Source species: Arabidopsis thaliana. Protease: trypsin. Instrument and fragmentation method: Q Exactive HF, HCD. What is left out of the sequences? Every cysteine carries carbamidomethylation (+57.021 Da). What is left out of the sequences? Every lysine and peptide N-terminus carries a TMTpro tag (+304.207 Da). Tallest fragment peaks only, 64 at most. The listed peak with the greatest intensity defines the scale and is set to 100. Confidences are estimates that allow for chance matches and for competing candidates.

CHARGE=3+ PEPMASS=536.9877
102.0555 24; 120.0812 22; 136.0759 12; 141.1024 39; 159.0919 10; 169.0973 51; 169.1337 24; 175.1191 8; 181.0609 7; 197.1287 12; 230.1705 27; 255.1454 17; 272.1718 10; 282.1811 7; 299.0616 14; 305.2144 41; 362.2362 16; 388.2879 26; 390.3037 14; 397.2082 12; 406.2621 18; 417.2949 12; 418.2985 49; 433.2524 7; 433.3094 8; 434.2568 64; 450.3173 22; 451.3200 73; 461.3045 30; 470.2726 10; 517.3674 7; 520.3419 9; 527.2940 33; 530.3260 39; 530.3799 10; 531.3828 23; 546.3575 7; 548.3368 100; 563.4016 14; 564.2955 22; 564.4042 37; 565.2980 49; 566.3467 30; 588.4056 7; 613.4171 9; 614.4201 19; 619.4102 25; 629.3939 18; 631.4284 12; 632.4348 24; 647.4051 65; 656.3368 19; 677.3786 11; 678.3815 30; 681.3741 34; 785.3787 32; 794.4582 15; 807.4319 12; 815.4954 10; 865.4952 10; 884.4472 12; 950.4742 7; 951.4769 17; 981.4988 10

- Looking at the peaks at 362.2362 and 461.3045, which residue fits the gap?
  With a residue mass of 99.0684, valine (V) matches the gap of 99.0683.

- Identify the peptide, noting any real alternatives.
  GVSVPALDKD
Assignment confidence: 99%

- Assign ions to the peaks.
  282.1811 is internal PAL; 305.2144 is whole tag; 362.2362 is b1; 397.2082 is internal PALD; 433.2524 is y5++; 433.3094 is a2; 461.3045 is b2; 520.3419 is a3; 530.3260 is b3-H2O; 548.3368 is b3; 566.3467 is y2; 619.4102 is a4; 629.3939 is b4-H2O; 647.4051 is b4; 681.3741 is y3; 794.4582 is y4; 815.4954 is b6; 865.4952 is y5

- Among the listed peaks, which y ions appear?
  y2, y3, y4 and y5.